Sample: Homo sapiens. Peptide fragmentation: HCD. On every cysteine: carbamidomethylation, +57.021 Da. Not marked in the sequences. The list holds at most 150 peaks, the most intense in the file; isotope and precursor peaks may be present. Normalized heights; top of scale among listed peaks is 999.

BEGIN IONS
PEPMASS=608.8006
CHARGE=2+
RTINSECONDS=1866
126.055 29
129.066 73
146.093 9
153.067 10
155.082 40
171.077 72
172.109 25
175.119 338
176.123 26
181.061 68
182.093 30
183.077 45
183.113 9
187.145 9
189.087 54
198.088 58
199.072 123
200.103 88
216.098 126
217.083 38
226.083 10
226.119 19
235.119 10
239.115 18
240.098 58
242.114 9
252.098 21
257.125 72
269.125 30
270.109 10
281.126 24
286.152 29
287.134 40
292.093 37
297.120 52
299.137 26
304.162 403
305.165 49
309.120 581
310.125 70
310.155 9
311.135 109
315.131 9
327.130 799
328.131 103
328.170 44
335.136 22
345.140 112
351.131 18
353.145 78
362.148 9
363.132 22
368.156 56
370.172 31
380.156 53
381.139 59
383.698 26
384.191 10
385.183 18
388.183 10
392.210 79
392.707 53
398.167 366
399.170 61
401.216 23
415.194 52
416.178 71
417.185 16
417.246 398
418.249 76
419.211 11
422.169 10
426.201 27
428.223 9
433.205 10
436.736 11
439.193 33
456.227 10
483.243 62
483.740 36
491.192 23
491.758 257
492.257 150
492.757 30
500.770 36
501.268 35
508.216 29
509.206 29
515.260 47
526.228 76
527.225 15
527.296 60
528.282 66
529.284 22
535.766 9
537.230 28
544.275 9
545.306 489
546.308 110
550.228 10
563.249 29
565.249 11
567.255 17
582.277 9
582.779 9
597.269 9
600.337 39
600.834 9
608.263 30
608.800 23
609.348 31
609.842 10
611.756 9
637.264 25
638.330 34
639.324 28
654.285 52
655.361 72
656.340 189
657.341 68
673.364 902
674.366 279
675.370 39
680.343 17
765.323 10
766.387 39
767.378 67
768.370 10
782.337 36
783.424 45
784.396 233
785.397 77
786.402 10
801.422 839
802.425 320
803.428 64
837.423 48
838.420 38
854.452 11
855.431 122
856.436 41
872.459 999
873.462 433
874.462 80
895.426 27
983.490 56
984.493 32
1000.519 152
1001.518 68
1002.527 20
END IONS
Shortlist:
* ESQAQQQLER 99%
Modifications: none; Molecular formula: C48H81N17O20; Monoisotopic mass: 1215.5844 Da; Precursor error: +1.9 ppm; Taxon: Homo sapiens; Precursor neutral mass: 1215.587 Da; Stretches of unproven order: none
Explained peaks:
internal QA-CO: 172.109
y1: 175.119
y1+i: 176.123
a2: 189.087
internal SQ-H2O: 198.088
b2-H2O: 199.072
internal QA: 200.103
internal SQ: 216.098
b2: 217.083
internal QQ: 257.125
y2-H2O: 286.152
y2-NH3: 287.134
y2: 304.162
y2+i: 305.165
b3-H2O: 327.130
b3-H2O+i: 328.131
b3: 345.140
internal QQQ: 385.183
a4: 388.183
y6-H2O^2: 392.210
b4-H2O: 398.167
b4-H2O+i: 399.170
y6^2: 401.216
internal SQAQ: 415.194
b4: 416.178
b4+i: 417.185
y3: 417.246
y3+i: 418.249
y7-NH3^2: 428.223
y7^2: 436.736
y8-H2O^2: 491.758
y8-H2O^2+i: 492.257
y8-H2O^2+2i: 492.757
b5-H2O: 526.228
y4-H2O: 527.296
y4-NH3: 528.282
y4-NH3+i: 529.284
y9-NH3^2: 535.766
y9^2: 544.275
y4: 545.306
y4+i: 546.308
prec^2: 608.800
b6-H2O: 654.285
y5-NH3: 656.340
y5-NH3+i: 657.341
y5: 673.364
y5+i: 674.366
y5+2i: 675.370
b7-H2O: 782.337
y6-NH3: 784.396
y6-NH3+i: 785.397
y6-NH3+2i: 786.402
y6: 801.422
y6+i: 802.425
y6+2i: 803.428
y7-H2O: 854.452
y7-NH3: 855.431
y7-NH3+i: 856.436
y7: 872.459
y7+i: 873.462
y7+2i: 874.462
b8-H2O: 895.426
y8-NH3: 983.490
y8-NH3+i: 984.493
y8: 1000.519
y8+i: 1001.518
y8+2i: 1002.527